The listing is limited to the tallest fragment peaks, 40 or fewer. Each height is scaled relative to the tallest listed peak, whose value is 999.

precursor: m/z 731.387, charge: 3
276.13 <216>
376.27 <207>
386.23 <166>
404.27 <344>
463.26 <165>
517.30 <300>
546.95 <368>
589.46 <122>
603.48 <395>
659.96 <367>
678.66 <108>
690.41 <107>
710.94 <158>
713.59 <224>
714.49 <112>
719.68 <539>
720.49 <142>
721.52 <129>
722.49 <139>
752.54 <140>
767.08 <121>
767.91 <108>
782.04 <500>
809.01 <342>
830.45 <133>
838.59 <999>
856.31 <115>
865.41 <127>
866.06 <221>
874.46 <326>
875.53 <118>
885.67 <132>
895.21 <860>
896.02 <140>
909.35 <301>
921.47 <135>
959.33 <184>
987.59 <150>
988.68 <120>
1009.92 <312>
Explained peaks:
276.13  y2
404.27  y3
517.30  y4
874.46  y7
987.59  y8
865.41  y16^2+
921.47  b7
546.95  b9^2+
603.48  b10^2+
659.96  b11^2+
782.04  b13^2+
838.59  b14^2+
895.21  b15^2+
959.33  b16^2+
1009.92  b17^2+
386.23  y3-H2O
875.53  y7 13C
988.68  y8 13C
Call: (+229.16)-SM(+15.99)GEGTINGLLDELLQTR
Estimated confidence: 0.90
Bonds covered: 10 of 17
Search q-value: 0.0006
Measured neutral mass: 2191.139 Da
Order not fixed by the main ion series: S1-M2, G3-I7, N8-G9, D12-E13

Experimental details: The sample was taken from Homo sapiens. Sample conditions: fraction: 18. enzyme=trypsin. Note that the data were acquired on Orbitrap Fusion Lumos with CID fragmentation. Fragments were measured at unit resolution, so match them within 0.5 m/z.